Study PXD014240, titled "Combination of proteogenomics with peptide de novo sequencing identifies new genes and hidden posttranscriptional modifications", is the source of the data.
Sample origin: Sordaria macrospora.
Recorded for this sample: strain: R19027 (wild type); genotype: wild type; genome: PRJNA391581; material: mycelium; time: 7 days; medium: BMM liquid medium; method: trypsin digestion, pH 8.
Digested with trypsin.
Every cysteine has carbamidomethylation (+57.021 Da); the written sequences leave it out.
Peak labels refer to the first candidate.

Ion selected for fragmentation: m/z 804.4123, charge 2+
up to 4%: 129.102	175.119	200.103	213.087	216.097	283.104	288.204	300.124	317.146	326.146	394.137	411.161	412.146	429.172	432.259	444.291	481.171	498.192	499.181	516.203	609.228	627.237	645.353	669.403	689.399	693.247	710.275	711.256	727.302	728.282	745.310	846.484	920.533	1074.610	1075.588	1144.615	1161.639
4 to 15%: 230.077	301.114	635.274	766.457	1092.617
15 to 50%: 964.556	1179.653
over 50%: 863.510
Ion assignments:
- y1, 175.119
- internal-AQ, 200.103
- internal-QS, 216.097
- b2, 230.077
- b3-H2O, 283.104
- y2, 288.204
- b3, 301.114
- internal-SQT, 317.146
- b4-H2O, 411.161
- b4-NH3, 412.146
- b4, 429.172
- y8++, 432.259
- y4, 444.291
- b5-H2O, 498.192
- b5-NH3, 499.181
- b5, 516.203
- b6-NH3, 627.237
- y12-H2O++, 645.353
- y6, 669.403
- b7-H2O, 727.302
- b7-NH3, 728.282
- b7, 745.310
- y7, 766.457
- y8-NH3, 846.484
- y8, 863.510
- y9, 964.556
- y10-H2O, 1074.610
- y10-NH3, 1075.588
- y10, 1092.617
- y11-H2O, 1161.639
- y11, 1179.653
Sequences that fit:
1. DNAQSQTPPPQGVIR [0.99]
PTMs: none | Formula: C67H110N22O24 | Calculated monoisotopic mass: 1606.8063 Da | Bond coverage: 11 of 14 | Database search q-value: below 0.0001 | Species: Sordaria macrospora | Order taken from the database: D1-N2, P10-Q11, G12-V13